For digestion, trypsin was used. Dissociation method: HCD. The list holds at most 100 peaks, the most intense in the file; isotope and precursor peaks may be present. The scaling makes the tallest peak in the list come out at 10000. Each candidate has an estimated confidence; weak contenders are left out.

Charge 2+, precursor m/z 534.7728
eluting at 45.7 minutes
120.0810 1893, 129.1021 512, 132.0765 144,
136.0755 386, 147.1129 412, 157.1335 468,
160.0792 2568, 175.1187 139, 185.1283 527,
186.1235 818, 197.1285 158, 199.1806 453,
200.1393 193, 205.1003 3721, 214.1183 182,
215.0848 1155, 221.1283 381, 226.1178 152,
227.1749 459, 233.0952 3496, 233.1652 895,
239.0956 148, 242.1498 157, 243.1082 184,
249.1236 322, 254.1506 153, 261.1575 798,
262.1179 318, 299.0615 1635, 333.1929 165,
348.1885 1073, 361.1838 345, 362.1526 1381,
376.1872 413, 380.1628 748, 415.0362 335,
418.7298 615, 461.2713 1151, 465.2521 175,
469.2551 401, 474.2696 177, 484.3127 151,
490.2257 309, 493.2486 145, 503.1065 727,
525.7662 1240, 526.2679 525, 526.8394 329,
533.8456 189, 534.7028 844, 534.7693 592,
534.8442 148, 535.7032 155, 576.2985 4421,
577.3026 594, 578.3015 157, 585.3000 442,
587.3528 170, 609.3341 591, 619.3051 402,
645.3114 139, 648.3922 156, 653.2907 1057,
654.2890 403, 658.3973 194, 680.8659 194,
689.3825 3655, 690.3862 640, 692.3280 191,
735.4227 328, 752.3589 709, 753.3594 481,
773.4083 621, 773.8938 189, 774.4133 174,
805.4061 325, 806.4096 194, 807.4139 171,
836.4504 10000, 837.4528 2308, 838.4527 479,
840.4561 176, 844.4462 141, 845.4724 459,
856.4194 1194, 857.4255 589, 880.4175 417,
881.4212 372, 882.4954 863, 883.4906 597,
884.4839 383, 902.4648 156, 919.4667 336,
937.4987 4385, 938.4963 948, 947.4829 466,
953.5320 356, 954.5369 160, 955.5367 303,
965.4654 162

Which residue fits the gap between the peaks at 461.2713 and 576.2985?
The gap amounts to 115.0272; the matching residue is aspartate (D) at residue mass 115.0269.

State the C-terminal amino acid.
It is lysine (K).

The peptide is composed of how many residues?
9 amino acid residues.

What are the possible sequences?
MTFIDLSNK
Match probability: 0.99
Other candidates: none

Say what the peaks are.
120.0810 → Imm-F
129.1021 → y1-H2O
147.1129 → y1
205.1003 → a2
215.0848 → b2-H2O
221.1283 → int. TF-CO
233.0952 → b2
249.1236 → int. TF
261.1575 → y2
348.1885 → y3
362.1526 → b3-H2O
376.1872 → int. FID
380.1628 → b3
418.7298 → y7^2+
461.2713 → y4
465.2521 → a4
469.2551 → y8^2+
493.2486 → b4
525.7662 → parent-H2O^2+
526.2679 → parent-H2O^2+ isotope
534.7693 → parent^2+
576.2985 → y5
577.3026 → y5 isotope
578.3015 → y5 2nd isotope
689.3825 → y6
690.3862 → y6 isotope
836.4504 → y7
837.4528 → y7 isotope
838.4527 → y7 2nd isotope
937.4987 → y8
938.4963 → y8 isotope